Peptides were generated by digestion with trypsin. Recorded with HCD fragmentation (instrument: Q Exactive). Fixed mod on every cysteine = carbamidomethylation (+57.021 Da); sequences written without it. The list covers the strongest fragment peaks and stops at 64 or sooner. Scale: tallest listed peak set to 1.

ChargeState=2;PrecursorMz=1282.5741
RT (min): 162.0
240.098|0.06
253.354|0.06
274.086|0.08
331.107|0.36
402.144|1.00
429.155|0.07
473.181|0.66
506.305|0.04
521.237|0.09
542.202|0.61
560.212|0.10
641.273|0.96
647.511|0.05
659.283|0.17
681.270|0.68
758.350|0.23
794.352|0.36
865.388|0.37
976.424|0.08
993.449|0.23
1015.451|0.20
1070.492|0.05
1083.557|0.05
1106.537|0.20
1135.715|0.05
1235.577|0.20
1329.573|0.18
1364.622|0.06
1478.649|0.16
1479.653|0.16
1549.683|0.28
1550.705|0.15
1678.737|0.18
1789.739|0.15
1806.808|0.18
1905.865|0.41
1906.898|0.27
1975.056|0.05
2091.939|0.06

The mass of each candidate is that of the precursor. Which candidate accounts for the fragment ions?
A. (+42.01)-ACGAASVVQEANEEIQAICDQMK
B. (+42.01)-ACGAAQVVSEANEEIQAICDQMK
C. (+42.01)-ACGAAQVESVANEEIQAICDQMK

Selected: A, (+42.01)-ACGAASVVQEANEEIQAICDQMK. Matching the b and y ions to the spectrum gives 22 for A, 18 for B and 17 for C.

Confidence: very high, 99%
Assignments: [(521.237, "y(4)"), (681.270, "y(5)"), (794.352, "y(6)"), (865.388, "y(7)"), (993.449, "y(8)"), (1106.537, "y(9)"), (1235.577, "y(10)"), (1364.622, "y(11)"), (1478.649, "y(12)"), (1549.683, "y(13)"), (1678.737, "y(14)"), (1806.808, "y(15)"), (1905.865, "y(16)"), (274.086, "b(2)"), (331.107, "b(3)"), (402.144, "b(4)"), (473.181, "b(5)"), (560.212, "b(6)"), (659.283, "b(7)"), (758.350, "b(8)"), (1015.451, "b(10)"), (1329.573, "b(13)"), (976.424, "y(8)-17"), (542.202, "b(6)-18"), (641.273, "b(7)-18"), (1479.653, "y(12) M+1")]